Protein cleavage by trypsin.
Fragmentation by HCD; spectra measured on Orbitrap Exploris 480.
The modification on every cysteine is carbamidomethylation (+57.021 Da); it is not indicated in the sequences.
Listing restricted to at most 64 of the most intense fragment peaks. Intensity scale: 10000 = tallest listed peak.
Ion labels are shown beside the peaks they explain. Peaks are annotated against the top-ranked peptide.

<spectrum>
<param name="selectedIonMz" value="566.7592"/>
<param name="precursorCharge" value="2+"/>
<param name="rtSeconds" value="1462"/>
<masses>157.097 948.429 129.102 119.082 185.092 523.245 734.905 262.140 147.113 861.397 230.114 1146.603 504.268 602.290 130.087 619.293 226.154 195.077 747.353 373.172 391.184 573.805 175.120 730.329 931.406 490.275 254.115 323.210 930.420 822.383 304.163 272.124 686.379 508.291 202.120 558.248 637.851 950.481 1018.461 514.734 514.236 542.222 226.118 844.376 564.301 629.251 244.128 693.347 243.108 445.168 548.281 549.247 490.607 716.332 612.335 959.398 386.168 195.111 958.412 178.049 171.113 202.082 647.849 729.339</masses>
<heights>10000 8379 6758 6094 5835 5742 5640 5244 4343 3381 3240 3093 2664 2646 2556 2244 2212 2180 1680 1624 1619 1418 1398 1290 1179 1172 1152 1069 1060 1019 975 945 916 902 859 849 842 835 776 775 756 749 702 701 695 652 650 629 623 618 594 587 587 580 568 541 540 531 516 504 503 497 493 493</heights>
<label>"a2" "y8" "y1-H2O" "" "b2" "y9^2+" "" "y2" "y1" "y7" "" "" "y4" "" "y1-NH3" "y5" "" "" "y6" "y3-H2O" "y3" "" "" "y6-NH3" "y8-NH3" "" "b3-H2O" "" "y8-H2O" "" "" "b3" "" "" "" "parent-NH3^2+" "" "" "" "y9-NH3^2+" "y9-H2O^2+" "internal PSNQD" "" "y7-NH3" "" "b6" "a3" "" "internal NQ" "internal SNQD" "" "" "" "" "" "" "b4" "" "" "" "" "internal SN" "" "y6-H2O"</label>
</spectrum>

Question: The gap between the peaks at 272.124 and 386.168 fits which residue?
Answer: The observed gap, 114.044, agrees with the residue mass of asparagine (N), 114.043.

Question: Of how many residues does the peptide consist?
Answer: 10 residues in total.

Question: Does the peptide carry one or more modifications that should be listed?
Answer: No, none.

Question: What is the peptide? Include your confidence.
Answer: SPSNQDLEDK
Conf.: confident
Competing matches: none

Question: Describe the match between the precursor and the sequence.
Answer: A theoretical m/z of 566.7595 puts the error at -0.5 ppm.

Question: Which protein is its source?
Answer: Low molecular mass lipoprotein PBMHP-12 (P09335), residues 27 to 36 (shared; other genes: 1).